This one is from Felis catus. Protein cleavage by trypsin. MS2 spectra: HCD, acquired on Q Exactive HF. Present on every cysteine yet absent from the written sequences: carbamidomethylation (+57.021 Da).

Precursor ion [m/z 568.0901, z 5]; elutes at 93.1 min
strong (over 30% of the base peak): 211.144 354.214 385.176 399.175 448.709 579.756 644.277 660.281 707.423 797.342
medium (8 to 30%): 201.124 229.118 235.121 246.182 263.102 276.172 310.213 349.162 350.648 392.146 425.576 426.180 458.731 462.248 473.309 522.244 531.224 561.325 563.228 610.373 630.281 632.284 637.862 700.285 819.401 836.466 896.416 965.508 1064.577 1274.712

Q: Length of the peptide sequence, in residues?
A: 24 residues.

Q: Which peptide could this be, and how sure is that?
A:
1) PPACYAHVFDEFKPLVEEPHNLVK: secure

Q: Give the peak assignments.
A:
ion	m/z
internal VE-CO	201.124
internal PL	211.144
internal VE	229.118
internal PH	235.121
y2	246.182
internal FD	263.102
internal FK	276.172
internal PLV	310.213
internal PHN	349.162
y6++	354.214
internal FDE	392.146
b7++	399.175
y11+++	425.576
b4	426.180
b8++	448.709
internal PHNL	462.248
y4	473.309
b9++	522.244
internal PACYA	563.228
b10++	579.756
y5	610.373
a6	632.284
y11++	637.862
b11++	644.277
b6	660.281
internal PACYAH	700.285
y6	707.423
b7	797.342
y7	836.466
b8	896.416
y8	965.508
y9	1064.577
y11	1274.712